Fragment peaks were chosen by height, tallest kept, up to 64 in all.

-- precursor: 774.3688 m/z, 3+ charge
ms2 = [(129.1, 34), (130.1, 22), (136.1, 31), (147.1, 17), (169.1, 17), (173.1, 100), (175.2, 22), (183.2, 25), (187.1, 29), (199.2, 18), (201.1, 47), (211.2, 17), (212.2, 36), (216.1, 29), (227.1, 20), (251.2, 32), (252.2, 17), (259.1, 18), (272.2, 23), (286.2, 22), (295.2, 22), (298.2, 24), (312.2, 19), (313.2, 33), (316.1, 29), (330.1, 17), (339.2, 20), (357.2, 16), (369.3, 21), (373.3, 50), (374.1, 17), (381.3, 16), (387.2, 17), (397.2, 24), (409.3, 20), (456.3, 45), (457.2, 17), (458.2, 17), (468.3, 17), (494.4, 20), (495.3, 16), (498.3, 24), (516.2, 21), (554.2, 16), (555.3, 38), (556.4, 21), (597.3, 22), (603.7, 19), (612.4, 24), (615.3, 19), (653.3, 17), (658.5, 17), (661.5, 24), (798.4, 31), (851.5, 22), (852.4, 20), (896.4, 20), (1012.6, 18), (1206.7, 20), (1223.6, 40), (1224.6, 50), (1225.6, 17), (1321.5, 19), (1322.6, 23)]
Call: SLEGEVASQVPNTLNEVT[Phospho]PEK (99%)
Modifications: phosphorylation on T18
Molecular formula: C95H158N25O40P
Calculated mass: 2320.0836 Da
Precursor error: +0.4 ppm
Cleavages seen: 12 of 20
Source protein: Reticulon-3 (Rtn3, Q9ES97)
Position in protein: 529-549
Protein's organism: Mus musculus
Order taken from the database: S1-L2, A7-V10, N12-L14, N15-E16, P19-E20
Fragment annotation: 147.1 (y1); 373.3 (y3); 554.2 (y4); 653.3 (y5); 896.4 (y7); 1224.6 (y10); 1321.5 (y11); 661.5 (y11++); 201.1 (b2); 330.1 (b3); 387.2 (b4); 516.2 (b5); 615.3 (b6); 129.1 (y1-H2O); 555.3 (y5-H3PO4); 798.4 (y7-H3PO4); 1012.6 (y9-H3PO4); 1322.6 (y12-H3PO4); 183.2 (b2-H2O); 312.2 (b3-H2O); 369.3 (b4-H2O); 498.3 (b5-H2O); 173.1 (a2); 456.3 (y4-H3PO4 or y8-H3PO4++); 597.3 (b6-H2O or b12-H2O++); 374.1 (y3 13C); 1225.6 (y10 13C)

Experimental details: The sample originates from Mus musculus. Instrument for these spectra: Orbitrap Fusion Lumos. MS2 resolution: low (0.5 m/z tolerance).